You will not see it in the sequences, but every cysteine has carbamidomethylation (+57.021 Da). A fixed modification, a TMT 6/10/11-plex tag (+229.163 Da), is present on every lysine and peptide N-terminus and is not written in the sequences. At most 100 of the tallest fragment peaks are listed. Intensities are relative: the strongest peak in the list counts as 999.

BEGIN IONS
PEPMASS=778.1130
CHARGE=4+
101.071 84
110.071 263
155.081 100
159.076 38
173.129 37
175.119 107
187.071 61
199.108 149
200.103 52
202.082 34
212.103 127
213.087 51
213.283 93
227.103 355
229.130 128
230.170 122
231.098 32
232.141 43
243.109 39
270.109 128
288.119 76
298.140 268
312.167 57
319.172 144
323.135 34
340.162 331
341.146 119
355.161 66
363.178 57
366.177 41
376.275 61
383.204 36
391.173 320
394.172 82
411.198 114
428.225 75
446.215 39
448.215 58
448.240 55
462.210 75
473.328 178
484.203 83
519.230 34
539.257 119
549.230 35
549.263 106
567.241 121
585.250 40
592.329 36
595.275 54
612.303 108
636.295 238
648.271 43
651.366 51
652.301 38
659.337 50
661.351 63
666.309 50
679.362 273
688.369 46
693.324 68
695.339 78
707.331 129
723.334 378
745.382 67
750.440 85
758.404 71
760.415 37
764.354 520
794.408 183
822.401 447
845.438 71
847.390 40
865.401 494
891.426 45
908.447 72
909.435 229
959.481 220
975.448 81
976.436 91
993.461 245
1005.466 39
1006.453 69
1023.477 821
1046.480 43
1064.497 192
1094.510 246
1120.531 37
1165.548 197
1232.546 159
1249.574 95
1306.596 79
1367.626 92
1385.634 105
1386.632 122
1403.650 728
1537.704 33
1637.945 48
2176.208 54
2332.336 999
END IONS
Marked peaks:
101.071: imm(Q)
155.081: int. PG
159.076: int. TG
175.119: y1
187.071: int. GE
199.108: int. PE-CO
200.103: int. QA
202.082: int. SN
212.103: int. NP
213.087: int. ET-H2O
227.103: int. PE
230.170: cleaved tag
231.098: int. ET
232.141: y2
243.109: int. GGQ
270.109: int. GET-H2O
288.119: int. GET
298.140: int. PEA
319.172: y3
323.135: int. NPE-H2O
340.162: int. PGGQ
341.146: int. NPE
355.161: int. PEAG
411.198: int. PGGQA
448.215: y4
448.240: b1
484.203: int. PEAGE
539.257: int. PGGQAQ
549.263: y5
585.250: int. PEAGET
595.275: b2
636.295: y6
659.337: b3-CH4SO
666.309: y27^4
693.324: y15-H2O^2
695.339: a3
707.331: y7
723.334: b3
758.404: b4-CH4SO
764.354: y8
794.408: a4
822.401: b4
845.438: b5-CH4SO
847.390: y9-H2O
865.401: y9
891.426: b5-H2O
909.435: b5
959.481: b6-CH4SO
975.448: y10-H2O
976.436: y10-NH3
993.461: y10
1005.466: b6-H2O
1006.453: b6-NH3
1023.477: b6
1046.480: y11-H2O
1064.497: y11
1120.531: b7
1232.546: b8-NH3
1249.574: b8
1306.596: y14
1385.634: y15-H2O
1386.632: y15-NH3
1403.650: y15
Interpretation: W[+31.9898]M[+15.9949]QVSNPEAGETVPGGQAQTGASTESGR
P(correct): 0.90
Elemental formula: C124[13C]4H202N37[15N]O50S
Monoisotopic mass: 3108.4257 Da
Precursor mass error: -0.9 ppm
Matched intensity: 69%
Stretches of unproven order: A9-V13, G15-Q17

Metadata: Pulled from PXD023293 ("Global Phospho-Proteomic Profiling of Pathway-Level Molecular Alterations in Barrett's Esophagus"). The biological material was derived from Homo sapiens. Sample conditions: material: esophageal biopsy; multiplexed: Barrett's esophagus, paired adjacent normal and non-Barrett's control biopsies. The sample was digested using trypsin. The measurements were made on Q Exactive HF-X. The software merged each recognised isotope cluster into one peak at charge 1.